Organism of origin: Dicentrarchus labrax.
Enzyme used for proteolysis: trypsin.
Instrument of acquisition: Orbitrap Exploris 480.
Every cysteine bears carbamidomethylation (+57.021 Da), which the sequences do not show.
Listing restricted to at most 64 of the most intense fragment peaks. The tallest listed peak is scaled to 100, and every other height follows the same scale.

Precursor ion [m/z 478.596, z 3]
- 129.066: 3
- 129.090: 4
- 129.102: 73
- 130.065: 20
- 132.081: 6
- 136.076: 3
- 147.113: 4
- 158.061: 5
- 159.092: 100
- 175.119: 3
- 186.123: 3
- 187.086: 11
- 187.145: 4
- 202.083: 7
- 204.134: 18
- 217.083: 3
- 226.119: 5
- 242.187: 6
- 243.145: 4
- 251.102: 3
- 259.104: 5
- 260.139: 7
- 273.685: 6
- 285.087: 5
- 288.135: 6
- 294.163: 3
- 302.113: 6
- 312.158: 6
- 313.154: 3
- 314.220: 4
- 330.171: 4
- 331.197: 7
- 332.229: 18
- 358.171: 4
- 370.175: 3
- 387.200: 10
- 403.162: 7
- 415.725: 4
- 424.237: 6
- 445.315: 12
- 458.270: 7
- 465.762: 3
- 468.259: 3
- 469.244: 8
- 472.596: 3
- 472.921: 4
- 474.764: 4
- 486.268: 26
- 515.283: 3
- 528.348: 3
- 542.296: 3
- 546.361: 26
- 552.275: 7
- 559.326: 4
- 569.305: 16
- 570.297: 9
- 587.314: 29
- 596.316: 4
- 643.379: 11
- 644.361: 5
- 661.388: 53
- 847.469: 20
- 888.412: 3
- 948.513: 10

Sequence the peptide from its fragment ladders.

Precursor neutral mass is 1432.766 Da (m/z 478.596, charge state 3+).

y series from the C-terminal end, starting value H2O + H+ (19.018):
y1 147.113: +128.095 = K
y2 204.134: +57.021 = G
y3 332.229: +128.095 = K
y4 445.315: +113.086 = L/I
y5 546.361: +101.046 = T
y6 661.388: +115.027 = D
y7 847.469: +186.081 = W
y8 948.513: +101.044 = T
Whole peptide (MH+) minus the last y ion: 485.26 = a gap (residues unknown)

b ladder as read from the N-terminus, with a proton (1.007) as the base:
b2 243.145: +242.138 = tentatively E + L/I, or K + N, order unknown
b3 330.171: +87.026 = S
b4 387.200: +57.029 = G
b5 486.268: +99.068 = V
b6 587.314: +101.046 = T
b8 888.412: +301.098 = tentatively D + W, order unknown

That gives [242.138 Da]SGVTWDTLKGK; these steps do not settle the rest. Leu and Ile weigh the same, so both are written L.

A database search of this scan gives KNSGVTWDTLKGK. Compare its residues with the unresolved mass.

Gap 242.138 -> KN (242.138)
Whole peptide: calculated 1432.767 Da, measured 1432.766.

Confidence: near certain
Fragment matches:
m/z 129.102: y1-H2O
m/z 147.113: y1
m/z 159.092: Imm-W
m/z 186.123: y2-H2O
m/z 202.083: int. NS
m/z 204.134: y2
m/z 217.083: int. DT
m/z 226.119: b2-NH3
m/z 242.187: int. LK
m/z 243.145: b2
m/z 259.104: int. NSG
m/z 260.139: int. TW-CO
m/z 273.685: y5^2
m/z 288.135: int. TW
m/z 294.163: b6^2
m/z 302.113: int. WD
m/z 313.154: b3-NH3
m/z 314.220: y3-H2O
m/z 330.171: b3
m/z 331.197: y6^2
m/z 332.229: y3
m/z 358.171: int. NSGV
m/z 370.175: b4-NH3
m/z 387.200: b4
m/z 403.162: int. TWD
m/z 415.725: y7-NH3^2
m/z 424.237: y7^2
m/z 445.315: y4
m/z 458.270: a5
m/z 465.762: y8-H2O^2
m/z 468.259: b5-H2O
m/z 469.244: b5-NH3
m/z 472.596: precursor-H2O^3
m/z 472.921: precursor-NH3^3
m/z 474.764: y8^2
m/z 486.268: b5
m/z 515.283: y9-H2O^2
m/z 528.348: y5-H2O
m/z 546.361: y5
m/z 569.305: b6-H2O
m/z 570.297: b6-NH3
m/z 587.314: b6
m/z 596.316: y11^2
m/z 643.379: y6-H2O
m/z 644.361: y6-NH3
m/z 661.388: y6
m/z 847.469: y7
m/z 888.412: b8
m/z 948.513: y8